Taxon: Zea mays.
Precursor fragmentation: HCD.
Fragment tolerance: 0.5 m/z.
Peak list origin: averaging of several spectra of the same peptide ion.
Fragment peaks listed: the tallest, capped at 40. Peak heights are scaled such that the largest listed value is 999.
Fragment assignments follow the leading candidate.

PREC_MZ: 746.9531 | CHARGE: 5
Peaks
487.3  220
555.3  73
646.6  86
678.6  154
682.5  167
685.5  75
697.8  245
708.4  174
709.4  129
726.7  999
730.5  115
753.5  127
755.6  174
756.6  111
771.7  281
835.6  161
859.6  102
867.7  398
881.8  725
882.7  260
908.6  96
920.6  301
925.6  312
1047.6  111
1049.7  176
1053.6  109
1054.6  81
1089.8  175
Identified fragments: 755.6 (y7+) | 726.7 (y13++) | 730.5 (y20+++) | 682.5 (b6+) | 753.5 (b7+) | 925.6 (b9+) | 881.8 (b16++) | 908.6 (b9-NH3+ or b17-H2O++) | 756.6 (y7+ 13C)
Best hit: RPEEIGAGDQ[+0.9840]GHM[+15.9949]FGYATDETPELM[+15.9949]PLSHVLATK
Confidence: 90%
Elemental formula: C161H248N42O56S2; Matched intensity: 46%; Order taken from the database: R1-G6, G8-D9, Q10-F14, G15-Y16, A17-T21, P22-L27, S28-K34